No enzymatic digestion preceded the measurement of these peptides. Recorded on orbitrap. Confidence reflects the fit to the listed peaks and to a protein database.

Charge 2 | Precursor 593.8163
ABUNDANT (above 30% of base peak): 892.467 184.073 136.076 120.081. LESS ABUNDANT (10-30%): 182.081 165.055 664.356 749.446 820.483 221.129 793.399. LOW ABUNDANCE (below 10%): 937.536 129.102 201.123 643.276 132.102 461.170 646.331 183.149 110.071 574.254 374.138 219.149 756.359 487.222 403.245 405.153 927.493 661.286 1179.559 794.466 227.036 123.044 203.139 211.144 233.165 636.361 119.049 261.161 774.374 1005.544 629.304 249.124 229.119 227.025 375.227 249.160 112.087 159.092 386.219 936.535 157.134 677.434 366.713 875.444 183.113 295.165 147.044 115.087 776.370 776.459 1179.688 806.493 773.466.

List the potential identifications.
1. VFRFNLDLY, 99%

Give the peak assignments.
112.087 -> immonium R-NH3; 120.081 -> immonium F; 136.076 -> immonium Y; 182.081 -> y1; 201.123 -> int(LD-CO); 219.149 -> a2; 229.119 -> int(LD); 295.165 -> y2; 386.219 -> b3-NH3; 403.245 -> b3; 636.361 -> a5; 664.356 -> b5; 875.444 -> b7-NH3; 892.467 -> b7; 1005.544 -> b8

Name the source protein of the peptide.
Intermembrane lipid transfer protein VPS13C (VPS13C, Q709C8), residues 1154 to 1162.